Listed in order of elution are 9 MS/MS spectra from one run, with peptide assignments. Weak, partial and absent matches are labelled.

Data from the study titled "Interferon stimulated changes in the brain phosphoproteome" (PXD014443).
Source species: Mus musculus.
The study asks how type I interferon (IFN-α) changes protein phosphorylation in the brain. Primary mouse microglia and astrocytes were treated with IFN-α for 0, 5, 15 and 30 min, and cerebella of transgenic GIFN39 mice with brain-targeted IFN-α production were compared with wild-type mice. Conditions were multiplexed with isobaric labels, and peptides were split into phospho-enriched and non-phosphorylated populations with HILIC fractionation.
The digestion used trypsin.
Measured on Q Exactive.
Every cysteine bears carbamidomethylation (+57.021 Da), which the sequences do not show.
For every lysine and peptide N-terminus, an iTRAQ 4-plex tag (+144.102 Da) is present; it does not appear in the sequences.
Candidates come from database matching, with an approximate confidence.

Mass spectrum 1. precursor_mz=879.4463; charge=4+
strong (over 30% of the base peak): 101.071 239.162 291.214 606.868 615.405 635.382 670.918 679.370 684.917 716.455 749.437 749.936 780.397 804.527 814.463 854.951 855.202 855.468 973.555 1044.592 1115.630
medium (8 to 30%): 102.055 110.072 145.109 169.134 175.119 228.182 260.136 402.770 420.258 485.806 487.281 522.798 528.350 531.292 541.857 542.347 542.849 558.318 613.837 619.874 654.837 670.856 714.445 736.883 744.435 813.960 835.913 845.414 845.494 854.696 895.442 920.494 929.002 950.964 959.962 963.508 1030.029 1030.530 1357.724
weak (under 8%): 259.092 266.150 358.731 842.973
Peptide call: DKKPS[Phospho]LEGVEETESNGGQAAQETPARK with an M+2 precursor
Conf.: 0.95
Other contenders: n/a
Modifications: phosphorylation on S5
Chemical formula: C133[13C]12H243N40[15N]4O54P
Intensity explained: 64%
Cleavages seen: 10 of 26
Peaks accounted for:
679.37  y12++
635.38  b8-H3PO4++
615.41  y4+
749.94  b10-H3PO4++ M+1
1044.59  y8+
291.21  y1+
101.07  imm Q
973.56  y7+
716.46  y5+
814.46  b11-H3PO4++ M+1
1115.63  y9+
606.87  b7-H3PO4++
749.44  b10-H3PO4++
684.92  b9-H3PO4++
804.53  b3+
813.96  b11-H3PO4++
145.11  intact tag
522.80  y8++
929.00  b13-H3PO4++
485.81  b5-H3PO4++
102.06  imm E
402.77  b3++
845.49  y6+
670.86  y12-NH3++
487.28  y7++
1357.72  y12+
558.32  y9++
613.84  y10-NH3++
835.91  y15-NH3++
542.85  b6-H3PO4++ M+1
260.14  b1+
950.96  y17-NH3++
542.35  b6-H3PO4++
259.09  internal-EE
358.73  y5++

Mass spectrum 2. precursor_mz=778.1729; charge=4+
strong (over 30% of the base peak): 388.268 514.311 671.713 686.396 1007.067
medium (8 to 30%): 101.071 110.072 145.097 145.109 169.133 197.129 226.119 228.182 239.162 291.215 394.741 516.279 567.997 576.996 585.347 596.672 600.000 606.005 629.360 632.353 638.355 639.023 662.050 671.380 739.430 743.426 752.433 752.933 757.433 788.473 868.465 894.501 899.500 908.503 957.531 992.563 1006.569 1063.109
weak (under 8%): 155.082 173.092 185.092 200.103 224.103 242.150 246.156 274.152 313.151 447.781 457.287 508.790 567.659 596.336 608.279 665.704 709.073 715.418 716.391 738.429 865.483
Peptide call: ELEKPMQSKPQSPVIQATAGS[Phospho]PK with an M+2 precursor
Conf.: 0.99
Other contenders: n/a
Modifications: phosphorylation on S21
Chemical formula: C122[13C]12H228N33[15N]4O42PS
Intensity explained: 74%
Cleavages seen: 12 of 22
Peaks accounted for:
388.27  y2+
514.31  y4-H3PO4+
686.40  y6-H3PO4+
1007.07  b14++ M+1
671.71  b14+++ M+1
606.01  b12+++
1006.57  b14++
291.22  y1+
671.38  b14+++
757.43  y7-H3PO4+
752.93  b9++ M+1
638.36  b13+++
899.50  b12-H2O++
145.11  intact tag
101.07  imm Q
1063.11  b15++
752.43  b9++
788.47  b4+
577.00  b11+++
585.35  y5-H3PO4+
394.74  b4++
629.36  internal-KPMQ
743.43  b9-H2O++
908.50  b12++
197.13  internal-PV
226.12  internal-PQ
516.28  b3+
145.10  internal-AT-CO
169.13  internal-PV-CO
457.29  y3-H3PO4+
709.07  b15+++
173.09  internal-AT
246.16  a1+
313.15  internal-PQS
242.15  internal-IQ
200.10  internal-QA
155.08  internal-AT-H2O
508.79  b6++
716.39  internal-PMQSK
274.15  b1+
185.09  internal-SP

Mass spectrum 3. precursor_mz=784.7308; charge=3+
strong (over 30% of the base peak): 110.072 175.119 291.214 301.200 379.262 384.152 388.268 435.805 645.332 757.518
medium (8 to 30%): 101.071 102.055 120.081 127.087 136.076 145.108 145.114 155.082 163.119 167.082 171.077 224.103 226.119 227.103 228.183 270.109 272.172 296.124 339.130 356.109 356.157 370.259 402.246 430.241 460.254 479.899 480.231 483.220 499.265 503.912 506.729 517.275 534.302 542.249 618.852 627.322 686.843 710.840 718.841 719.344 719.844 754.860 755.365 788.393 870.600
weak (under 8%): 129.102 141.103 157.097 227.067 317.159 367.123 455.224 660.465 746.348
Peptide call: N[Deamidated]GLSQPS[Phospho]EEEADIPKPK
Conf.: 0.80
Other contenders: n/a
Peaks accounted for:
388.27  y2+
645.33  b5+
757.52  y4+
379.26  y4++
291.21  y1+
435.81  y5++
102.06  imm E
627.32  b5-H2O+
145.11  intact tag
430.24  b3+
402.25  a3+
517.28  b4+
370.26  y2-H2O+
499.27  b4-H2O+
870.60  y5+
101.07  imm Q
317.16  b2+
660.47  y3+

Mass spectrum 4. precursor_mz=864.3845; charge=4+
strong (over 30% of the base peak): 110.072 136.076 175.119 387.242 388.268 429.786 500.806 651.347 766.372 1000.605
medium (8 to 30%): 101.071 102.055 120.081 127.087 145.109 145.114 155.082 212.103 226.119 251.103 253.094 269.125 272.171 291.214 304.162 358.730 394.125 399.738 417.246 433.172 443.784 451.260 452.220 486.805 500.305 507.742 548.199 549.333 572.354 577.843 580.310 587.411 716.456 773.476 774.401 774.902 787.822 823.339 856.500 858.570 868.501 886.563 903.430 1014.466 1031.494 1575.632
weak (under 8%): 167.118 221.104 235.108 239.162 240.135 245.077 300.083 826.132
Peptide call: GLKEGINPGYDDYADS[Phospho]DEDQHDAYLER with an M+1 precursor
Conf.: 0.95
Other contenders: n/a
Modifications: phosphorylation on S16
Chemical formula: C139[13C]6H214N37[15N]2O57P
Intensity explained: 78%
Cleavages seen: 16 of 26
Peaks accounted for:
500.81  b7++
136.08  imm Y
175.12  y1+
110.07  imm H
651.35  y5+
766.37  y6+
1000.61  b7+
387.24  b5++
433.17  internal-PGYD
577.84  b9++
773.48  b5+
155.08  internal-PG
548.20  internal-PGYDD
145.11  intact tag
903.43  y7+
580.31  y4+
549.33  b8++
394.13  internal-YDD
358.73  b4++
886.56  b6+
452.22  y7++
417.25  y3+
443.78  b6++
716.46  b4+
102.06  imm E
823.34  y14-H3PO4++
572.35  internal-LKEG
858.57  a6+
587.41  b3+
787.82  y13-H3PO4++
1031.49  y8+
304.16  y2+
269.13  internal-NPG
253.09  internal-HD
1014.47  y8-NH3+
212.10  internal-NP
774.90  b12++ M+1
101.07  imm Q
127.09  internal-PG-CO
774.40  b12++
245.08  internal-DE
235.11  internal-YA

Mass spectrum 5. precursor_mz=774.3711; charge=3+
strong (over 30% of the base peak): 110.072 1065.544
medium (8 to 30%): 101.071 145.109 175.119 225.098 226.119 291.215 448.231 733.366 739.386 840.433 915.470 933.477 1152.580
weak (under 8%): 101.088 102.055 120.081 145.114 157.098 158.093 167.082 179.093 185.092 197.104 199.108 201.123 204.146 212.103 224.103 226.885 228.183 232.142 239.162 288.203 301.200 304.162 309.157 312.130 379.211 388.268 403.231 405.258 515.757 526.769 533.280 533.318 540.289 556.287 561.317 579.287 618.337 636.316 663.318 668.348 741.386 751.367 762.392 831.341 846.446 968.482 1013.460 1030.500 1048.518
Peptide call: SFS[Phospho]LGDLSHSPQTAQHVER with an M+1 precursor
Conf.: 0.99
Other contenders: n/a
Modifications: phosphorylation on S3
Chemical formula: C93[13C]3H151N29[15N]O35P
Intensity explained: 80%
Cleavages seen: 13 of 18
Peaks accounted for:
110.07  imm H
1065.54  y9+
175.12  y1+
733.37  b6-H3PO4+
225.10  internal-SH
145.11  intact tag
1152.58  y10+
448.23  b3-H3PO4+
739.39  y6+
840.43  y7+
101.07  imm Q
933.48  b8-H3PO4+
226.12  internal-PQ
561.32  b4-H3PO4+
197.10  internal-SH-CO
120.08  imm F
846.45  b7-H3PO4+
540.29  y4+
304.16  y2+
232.14  b1+
102.06  imm E
379.21  b2+
185.09  internal-SP
968.48  y8+
1048.52  y9-NH3+
618.34  b5-H3PO4+
204.15  a1+
312.13  internal-SHS
636.32  y11-H2O++
831.34  b6+
579.29  b10-H3PO4++
201.12  internal-LS
663.32  internal-PQTAQH
533.28  y9++
668.35  y5+
167.08  internal-SP-H2O
158.09  y1-NH3+
403.23  y3+
157.10  internal-SP-CO

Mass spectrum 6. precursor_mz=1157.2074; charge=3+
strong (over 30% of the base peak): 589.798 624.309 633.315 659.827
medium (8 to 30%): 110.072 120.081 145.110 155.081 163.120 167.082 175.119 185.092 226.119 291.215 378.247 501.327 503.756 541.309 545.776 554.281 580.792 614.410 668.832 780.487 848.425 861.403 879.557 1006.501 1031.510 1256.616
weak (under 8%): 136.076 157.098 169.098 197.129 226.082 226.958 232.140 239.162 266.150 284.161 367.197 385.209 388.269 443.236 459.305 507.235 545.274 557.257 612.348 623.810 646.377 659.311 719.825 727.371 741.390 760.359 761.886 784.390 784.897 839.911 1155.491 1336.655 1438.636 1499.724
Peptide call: NKDSASDTASAIVPSVTPSVDS[Phospho]DDESFSK with an M+1 precursor
Conf.: 0.70
Other contenders: NKDSASDTASAIVPSVTPS[Phospho]VDSDDESFSK with an M+1 precursor - 0.15
Peaks accounted for for the first candidate:
624.31  b10-H2O++
659.83  b11-H2O++
589.80  b9++
633.32  b10++
503.76  b7++
291.22  y1+
145.11  intact tag
554.28  b8++
580.79  b9-H2O++
378.25  y2+
668.83  b11++
167.08  internal-PS-H2O
185.09  internal-PS
545.78  b8-H2O++ M+1
1006.50  b7+
120.08  imm F
197.13  internal-VP
1155.49  y9-H3PO4+
266.15  internal-VPS-H2O
284.16  internal-VPS
1438.64  y12-H3PO4+
1336.66  b11+
741.39  y5+
719.83  y12-H3PO4++
385.21  internal-PSVT
157.10  internal-PS-CO
545.27  b8-H2O++
646.38  b3+
612.35  y4+

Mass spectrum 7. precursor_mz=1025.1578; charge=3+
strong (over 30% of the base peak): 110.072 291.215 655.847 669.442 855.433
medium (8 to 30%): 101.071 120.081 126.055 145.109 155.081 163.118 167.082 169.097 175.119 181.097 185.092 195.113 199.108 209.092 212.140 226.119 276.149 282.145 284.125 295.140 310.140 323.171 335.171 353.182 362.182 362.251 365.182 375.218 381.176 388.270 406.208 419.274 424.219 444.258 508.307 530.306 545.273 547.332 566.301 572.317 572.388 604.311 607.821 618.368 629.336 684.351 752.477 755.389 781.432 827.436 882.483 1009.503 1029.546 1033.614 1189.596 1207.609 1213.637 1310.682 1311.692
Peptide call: MVPPDAPS[Phospho]SVSTGSPQPPSFTYAQQK with an M+1 precursor
Conf.: 0.45
Other contenders: MVPPDAPSS[Phospho]VSTGSPQPPSFTYAQQK with an M+1 precursor - 0.25; MVPPDAPSSVSTGS[Phospho]PQPPSFTYAQQK with an M+1 precursor - 0.20; MVPPDAPSSVS[Phospho]TGSPQPPSFTYAQQK with an M+1 precursor - 0.05
Peaks accounted for for the first candidate:
655.85  y10++
291.22  y1+
381.18  internal-PPDA
618.37  y4+
145.11  intact tag
375.22  b2+
755.39  b6+
1311.69  y10+ M+1
120.08  imm F
276.15  b1+
1310.68  y10+
684.35  b5+
781.43  y5+
310.14  internal-PPD
1213.64  y9+
882.48  y6+
323.17  internal-PQP
101.07  imm Q
530.31  y3-NH3+
547.33  y3+
282.15  internal-PPS
1029.55  y7+
419.27  y2+
284.13  internal-PDA

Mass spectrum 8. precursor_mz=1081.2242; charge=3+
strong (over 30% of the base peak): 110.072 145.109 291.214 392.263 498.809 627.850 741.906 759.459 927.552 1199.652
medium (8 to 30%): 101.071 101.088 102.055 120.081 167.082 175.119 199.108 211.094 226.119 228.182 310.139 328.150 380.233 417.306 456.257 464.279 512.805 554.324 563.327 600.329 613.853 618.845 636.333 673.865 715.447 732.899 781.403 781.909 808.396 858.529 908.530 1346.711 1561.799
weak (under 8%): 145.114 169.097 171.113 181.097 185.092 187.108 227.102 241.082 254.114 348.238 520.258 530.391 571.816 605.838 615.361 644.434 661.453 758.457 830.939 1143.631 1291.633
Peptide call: KLGGDVS[Phospho]PTQ[Deamidated]IDVSQFGSFKEDTK with an M+1 precursor
Conf.: 0.85
Other contenders: KLGGDVS[Phospho]PTQIDVSQFGSFKEDTK with an M+2 precursor - 0.05
Modifications: phosphorylation on S7 and deamidation on Q10
Chemical formula: C129[13C]12H227N32[15N]4O48P
Intensity explained: 71%
Cleavages seen: 14 of 23
Peaks accounted for for the first candidate:
392.26  y2+
759.46  b5+
741.91  b12-H3PO4++
291.21  y1+
627.85  b10-H3PO4++
145.11  intact tag
927.55  b7-H3PO4+
1199.65  y8+
120.08  imm F
380.23  b5++
673.87  y9++
512.81  b8-H3PO4++
908.53  y5+
600.33  y8++
101.07  imm Q
636.33  y4+
1346.71  y9+
563.33  b9-H3PO4++
464.28  b7-H3PO4++
102.06  imm E
858.53  b6+
199.11  internal-PT
1561.80  y11+
328.15  internal-PTQ[Deamidated]
310.14  internal-PTQ[Deamidated]-H2O
417.31  b1+
781.91  y11++ M+1
781.40  y11++
571.82  y7++
530.39  b2+
187.11  internal-VS
830.94  y12++
181.10  internal-PT-H2O
644.43  b4+
171.11  internal-LG
169.10  internal-VS-H2O

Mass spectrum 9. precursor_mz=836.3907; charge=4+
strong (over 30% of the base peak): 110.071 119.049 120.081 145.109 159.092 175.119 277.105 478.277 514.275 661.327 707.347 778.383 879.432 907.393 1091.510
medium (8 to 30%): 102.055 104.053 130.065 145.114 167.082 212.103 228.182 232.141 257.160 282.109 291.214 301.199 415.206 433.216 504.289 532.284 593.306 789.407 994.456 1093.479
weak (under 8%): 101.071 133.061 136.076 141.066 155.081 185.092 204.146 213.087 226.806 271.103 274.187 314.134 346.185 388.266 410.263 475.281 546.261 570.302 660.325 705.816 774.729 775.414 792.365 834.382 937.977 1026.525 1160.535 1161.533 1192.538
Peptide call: SNSVEMDWVLKHTGPNS[Phospho]PDTANDGFVR with an M+1 precursor
Conf.: 0.85
Other contenders: SNSVEMDWVLKHT[Phospho]GPNSPDTANDGFVR with an M+1 precursor - 0.10
Modifications: phosphorylation on S17
Chemical formula: C135[13C]6H218N39[15N]2O49PS
Intensity explained: 77%
Cleavages seen: 19 of 26
Peaks accounted for for the first candidate:
159.09  imm W
478.28  y4+
907.39  b7+
661.33  b5+
879.43  y8+
175.12  y1+
110.07  imm H
778.38  y7+
1091.51  y10+
120.08  imm F
514.28  b4-H2O+
145.11  intact tag
707.35  y6+
415.21  b3-H2O+
433.22  b3+
532.28  b4+
593.31  y5+
104.05  imm M
232.14  b1+
994.46  y9+
212.10  internal-PN
1093.48  b8+
789.41  b11++
102.06  imm E
257.16  y2-NH3+
504.29  a4+
346.19  b2+
185.09  internal-PD-CO
155.08  internal-GP
410.26  internal-KH
213.09  internal-PD
792.37  b6+
274.19  y2+
1192.54  b9+
546.26  y10++
1161.53  y11-H3PO4+ M+1
1160.54  y11-H3PO4+
204.15  a1+
1026.53  y18-H3PO4++
314.13  internal-PDT